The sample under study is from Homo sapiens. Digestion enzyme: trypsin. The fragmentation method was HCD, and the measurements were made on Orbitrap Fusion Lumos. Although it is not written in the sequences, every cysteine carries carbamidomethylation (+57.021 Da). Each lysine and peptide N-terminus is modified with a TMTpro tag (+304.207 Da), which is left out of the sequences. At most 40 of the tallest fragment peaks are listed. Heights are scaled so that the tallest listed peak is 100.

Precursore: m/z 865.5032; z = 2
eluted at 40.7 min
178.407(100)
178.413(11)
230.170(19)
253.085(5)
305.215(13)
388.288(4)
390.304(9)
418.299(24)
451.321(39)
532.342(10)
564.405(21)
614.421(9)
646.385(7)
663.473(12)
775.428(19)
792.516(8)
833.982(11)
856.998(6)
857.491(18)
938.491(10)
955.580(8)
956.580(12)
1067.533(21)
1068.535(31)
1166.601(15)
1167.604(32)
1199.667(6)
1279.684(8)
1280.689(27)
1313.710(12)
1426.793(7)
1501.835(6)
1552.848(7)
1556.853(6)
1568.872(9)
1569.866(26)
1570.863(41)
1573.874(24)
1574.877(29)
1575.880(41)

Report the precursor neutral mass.
Neutral mass = 2 × (m/z − 1.00728) = 1728.992 Da.

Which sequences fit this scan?
LNNEYEVIK
Estimated confidence: 99%

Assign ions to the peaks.
305.215 = intact tag, 390.304 = a1, 418.299 = b1, 451.321 = y1, 532.342 = b2, 564.405 = y2, 646.385 = b3, 663.473 = y3, 775.428 = b4, 792.516 = y4, 856.998 = precursor-17(2+), 938.491 = b5, 955.580 = y5, 1067.533 = b6, 1166.601 = b7, 1279.684 = b8